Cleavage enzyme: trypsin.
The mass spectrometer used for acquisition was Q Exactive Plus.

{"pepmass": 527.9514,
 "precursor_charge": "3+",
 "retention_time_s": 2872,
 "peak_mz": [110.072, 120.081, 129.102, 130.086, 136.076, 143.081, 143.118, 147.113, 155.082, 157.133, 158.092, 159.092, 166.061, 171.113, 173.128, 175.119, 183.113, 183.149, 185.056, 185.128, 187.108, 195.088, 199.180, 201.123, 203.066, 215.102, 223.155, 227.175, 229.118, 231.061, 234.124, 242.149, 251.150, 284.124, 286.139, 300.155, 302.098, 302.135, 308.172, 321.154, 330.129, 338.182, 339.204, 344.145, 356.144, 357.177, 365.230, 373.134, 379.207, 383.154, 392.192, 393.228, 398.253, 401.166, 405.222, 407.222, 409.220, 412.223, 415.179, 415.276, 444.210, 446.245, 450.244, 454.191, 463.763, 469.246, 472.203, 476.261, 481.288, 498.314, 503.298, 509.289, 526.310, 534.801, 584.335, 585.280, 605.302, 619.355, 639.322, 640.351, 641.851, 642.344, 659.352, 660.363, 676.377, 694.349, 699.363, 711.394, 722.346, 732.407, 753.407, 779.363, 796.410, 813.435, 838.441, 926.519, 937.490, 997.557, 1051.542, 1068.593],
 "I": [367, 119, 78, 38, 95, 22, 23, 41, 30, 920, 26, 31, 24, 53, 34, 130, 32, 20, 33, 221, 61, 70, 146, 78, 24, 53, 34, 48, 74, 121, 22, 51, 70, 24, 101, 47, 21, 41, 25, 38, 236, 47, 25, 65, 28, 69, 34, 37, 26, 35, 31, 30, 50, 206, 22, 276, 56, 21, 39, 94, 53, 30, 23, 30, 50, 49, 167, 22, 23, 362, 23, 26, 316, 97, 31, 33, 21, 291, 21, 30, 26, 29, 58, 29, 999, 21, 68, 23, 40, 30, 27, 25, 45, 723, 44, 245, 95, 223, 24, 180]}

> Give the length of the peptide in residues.
Length: 15 residues.

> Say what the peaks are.
110.072 -> imm H | 136.076 -> imm Y | 143.081 -> int(AA) | 143.118 -> int(VA-CO) | 155.082 -> int(GP) | 157.133 -> a2 | 158.092 -> y1-NH3 | 171.113 -> int(VA) | 175.119 -> y1 | 185.128 -> b2 | 187.108 -> int(DV-CO) | 195.088 -> int(HG) | 201.123 -> int(LD-CO) | 203.066 -> int(DD-CO) | 215.102 -> int(DV) | 223.155 -> int(LH-CO) | 229.118 -> int(LD) | 231.061 -> int(DD) | 242.149 -> int(VAA) | 251.150 -> int(LH) | 286.139 -> int(DVA) | 300.155 -> b3 | 308.172 -> int(LHG) | 321.154 -> y2-NH3 | 330.129 -> int(DDV) | 338.182 -> y2 | 339.204 -> int(GPIA) | 344.145 -> int(LDD) | 357.177 -> int(DVAA) | 379.207 -> int(ALHG) | 392.192 -> y3-NH3 | 401.166 -> int(DDVA) | 405.222 -> int(LHGP) | 407.222 -> y7++ | 409.220 -> y3 | 415.179 -> b4 | 463.763 -> y8++ | 534.801 -> y10++ | 584.335 -> y11++ | 619.355 -> y5 | 641.851 -> y12++ | 659.352 -> y6-NH3 | 676.377 -> y6 | 699.363 -> y13++ | 796.410 -> y7-NH3 | 813.435 -> y7 | 926.519 -> y8 | 997.557 -> y9 | 1068.593 -> y10

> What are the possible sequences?
#1 ALDDVAALHGPIAYR, probability 0.99

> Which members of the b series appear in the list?
b2, b3 and b4.